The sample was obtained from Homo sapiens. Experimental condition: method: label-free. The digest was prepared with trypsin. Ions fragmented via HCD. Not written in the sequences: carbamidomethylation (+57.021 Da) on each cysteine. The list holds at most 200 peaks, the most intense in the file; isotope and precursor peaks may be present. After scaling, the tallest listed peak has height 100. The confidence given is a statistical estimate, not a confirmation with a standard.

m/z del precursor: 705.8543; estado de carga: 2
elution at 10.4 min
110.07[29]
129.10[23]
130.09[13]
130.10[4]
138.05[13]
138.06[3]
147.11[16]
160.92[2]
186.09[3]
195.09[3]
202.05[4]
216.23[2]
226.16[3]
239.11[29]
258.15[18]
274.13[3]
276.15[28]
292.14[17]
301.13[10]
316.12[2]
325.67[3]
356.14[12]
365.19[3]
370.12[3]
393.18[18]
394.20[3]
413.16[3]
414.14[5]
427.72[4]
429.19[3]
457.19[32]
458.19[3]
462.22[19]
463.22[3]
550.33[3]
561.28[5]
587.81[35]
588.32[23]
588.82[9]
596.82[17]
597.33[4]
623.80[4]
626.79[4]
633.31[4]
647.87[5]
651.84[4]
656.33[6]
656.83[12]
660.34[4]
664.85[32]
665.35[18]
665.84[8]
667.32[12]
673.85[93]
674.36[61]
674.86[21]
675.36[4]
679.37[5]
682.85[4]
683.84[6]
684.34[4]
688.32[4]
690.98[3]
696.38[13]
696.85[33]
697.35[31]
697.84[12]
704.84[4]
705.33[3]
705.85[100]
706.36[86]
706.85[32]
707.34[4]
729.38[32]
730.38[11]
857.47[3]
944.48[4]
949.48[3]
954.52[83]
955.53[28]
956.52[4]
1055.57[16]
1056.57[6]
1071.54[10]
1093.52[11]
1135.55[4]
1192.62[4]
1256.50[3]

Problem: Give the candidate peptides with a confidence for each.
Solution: {"AM(ox)HTPKPAVGEEK": "99%"}

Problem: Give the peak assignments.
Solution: 110.07 [immonium H], 129.10 [y1-H2O], 130.09 [y1-NH3], 147.11 [y1], 226.16 [PK internal], 239.11 [HT internal], 258.15 [y2-H2O], 276.15 [y2], 292.14 [b3-CH4SO], 356.14 [b3], 365.19 [y7^2+], 393.18 [b4-CH4SO], 429.19 [a4], 457.19 [b4], 458.19 [b4 isotope], 462.22 [y4], 463.22 [y4 isotope], 561.28 [y5], 587.81 [y11-H2O^2+], 588.32 [y11-H2O^2+ isotope], 588.82 [y11-H2O^2+ 2nd isotope], 596.82 [y11^2+], 623.80 [b12-H2O^2+], 673.85 [precursor-CH4SO^2+], 674.36 [precursor-CH4SO^2+ isotope], 674.86 [precursor-CH4SO^2+ 2nd isotope], 675.36 [precursor-CH4SO^2+ 3rd isotope], 696.85 [precursor-H2O^2+], 705.85 [precursor^2+], 706.36 [precursor^2+ isotope], 706.85 [precursor^2+ 2nd isotope], 729.38 [y7], 730.38 [y7 isotope], 857.47 [y8], 954.52 [y9], 955.53 [y9 isotope], 1055.57 [y10], 1056.57 [y10 isotope], 1135.55 [b11], 1192.62 [y11]